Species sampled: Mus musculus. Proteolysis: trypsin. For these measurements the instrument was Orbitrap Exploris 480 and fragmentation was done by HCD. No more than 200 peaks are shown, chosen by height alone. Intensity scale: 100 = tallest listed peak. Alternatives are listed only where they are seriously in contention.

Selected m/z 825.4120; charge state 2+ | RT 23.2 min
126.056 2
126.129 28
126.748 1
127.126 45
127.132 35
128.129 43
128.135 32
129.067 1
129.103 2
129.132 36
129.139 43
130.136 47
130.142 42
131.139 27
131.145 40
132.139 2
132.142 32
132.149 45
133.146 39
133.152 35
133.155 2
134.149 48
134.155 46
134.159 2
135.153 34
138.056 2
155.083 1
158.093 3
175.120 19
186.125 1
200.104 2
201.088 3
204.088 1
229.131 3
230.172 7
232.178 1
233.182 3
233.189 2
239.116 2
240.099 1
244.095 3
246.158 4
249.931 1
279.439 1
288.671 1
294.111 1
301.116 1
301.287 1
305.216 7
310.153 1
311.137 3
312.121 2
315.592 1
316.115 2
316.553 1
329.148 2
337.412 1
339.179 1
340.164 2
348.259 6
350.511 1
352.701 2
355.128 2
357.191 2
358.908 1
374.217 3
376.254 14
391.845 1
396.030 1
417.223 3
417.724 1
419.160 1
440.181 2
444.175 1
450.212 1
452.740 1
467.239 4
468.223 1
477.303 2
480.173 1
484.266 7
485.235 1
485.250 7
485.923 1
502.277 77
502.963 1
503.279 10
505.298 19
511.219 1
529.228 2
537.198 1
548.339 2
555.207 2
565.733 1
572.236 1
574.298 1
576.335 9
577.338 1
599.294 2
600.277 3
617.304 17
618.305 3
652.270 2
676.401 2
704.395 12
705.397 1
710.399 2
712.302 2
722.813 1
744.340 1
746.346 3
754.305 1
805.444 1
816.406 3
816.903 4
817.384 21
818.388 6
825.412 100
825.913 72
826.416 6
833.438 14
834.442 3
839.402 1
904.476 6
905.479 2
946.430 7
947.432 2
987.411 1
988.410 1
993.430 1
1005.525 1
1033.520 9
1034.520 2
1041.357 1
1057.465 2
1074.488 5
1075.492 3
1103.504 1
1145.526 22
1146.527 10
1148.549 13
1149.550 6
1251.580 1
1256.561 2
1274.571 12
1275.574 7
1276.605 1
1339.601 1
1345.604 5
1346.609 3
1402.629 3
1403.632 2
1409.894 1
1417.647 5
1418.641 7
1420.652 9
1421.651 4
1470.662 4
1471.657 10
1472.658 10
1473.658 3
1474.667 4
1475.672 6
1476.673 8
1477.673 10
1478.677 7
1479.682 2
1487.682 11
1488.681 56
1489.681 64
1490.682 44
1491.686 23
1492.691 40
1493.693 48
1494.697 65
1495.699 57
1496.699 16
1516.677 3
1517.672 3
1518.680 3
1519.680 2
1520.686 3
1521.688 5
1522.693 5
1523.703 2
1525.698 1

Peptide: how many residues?
It contains 12 residues.

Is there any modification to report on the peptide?
Yes, modified as follows: a TMTpro tag on the N-terminus.

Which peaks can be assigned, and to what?
p^2+ at 825.412 | y4 at 502.277 | p^2+ 13C at 825.913 | reporter ion at 134.149 | reporter ion at 130.136 | reporter ion at 134.155 | reporter ion at 127.126 | reporter ion at 132.149 | reporter ion at 128.129 | reporter ion at 129.139 | reporter ion at 130.142 | reporter ion at 131.145 | reporter ion at 133.146 | reporter ion at 129.132 | reporter ion at 127.132 | reporter ion at 133.152 | reporter ion at 135.153 | reporter ion at 128.135 | reporter ion at 132.142 | reporter ion at 126.129 | reporter ion at 131.139 | y10 at 1145.526 | y7 at 817.384 | y1 at 175.120 | b2 at 505.298 | y5 at 617.304 | b5 at 833.438 | b1 at 376.254 | b8 at 1148.549 | y11 at 1274.571 | b4 at 704.395 | y4 13C at 503.279 | y10 13C at 1146.527 | b3 at 576.335 | b7 at 1033.520 | y4-NH3 at 485.250 | y4-H2O at 484.266 | y11 13C at 1275.574 | y8 at 946.430 | cleaved tag at 305.216 | b8 13C at 1149.550 | p^2+ 13C2 at 826.416 | y7 13C at 818.388 | b6 at 904.476 | a1 at 348.259 | y9 at 1074.488 | y2 at 246.158 | p-H2O^2+ 13C at 816.903 | y3 at 374.217 | b5 13C at 834.442 | y1-NH3 at 158.093 | p-H2O^2+ at 816.406 | int EAQ-H2O at 311.137 | y5-NH3 at 600.277 | int DQ at 244.095 | y9 13C at 1075.492 | y2-NH3 at 229.131 | y6 at 746.346 | y5 13C at 618.305 | int EA at 201.088 | a2 at 477.303 | b7 13C at 1034.520 | int AED at 316.115 | y11-H2O at 1256.561 | a3 at 548.339 | int EAQ at 329.148 | y8 13C at 947.432 | int AQ at 200.104 | b6 13C at 905.479 | y3-NH3 at 357.191 | a4 at 676.401 | reporter ion at 134.159 | reporter ion at 133.155 | y5-H2O at 599.294 | y9-NH3 at 1057.465 | reporter ion at 132.139 | a5 at 805.444 | b4 13C at 705.397 | b3 13C at 577.338 | b9 at 1276.605 | a7 at 1005.525 | int AEDQ at 444.175

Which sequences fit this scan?
(+304.21)-AEAQEAEDQQAR
Confidence: 99%

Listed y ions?
y1, y2, y3, y4, y5, y6, y7, y8, y9, y10 and y11.

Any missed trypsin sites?
There are none.

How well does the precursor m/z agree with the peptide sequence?
Theoretical m/z = 825.4061, thus error = +7.1 ppm.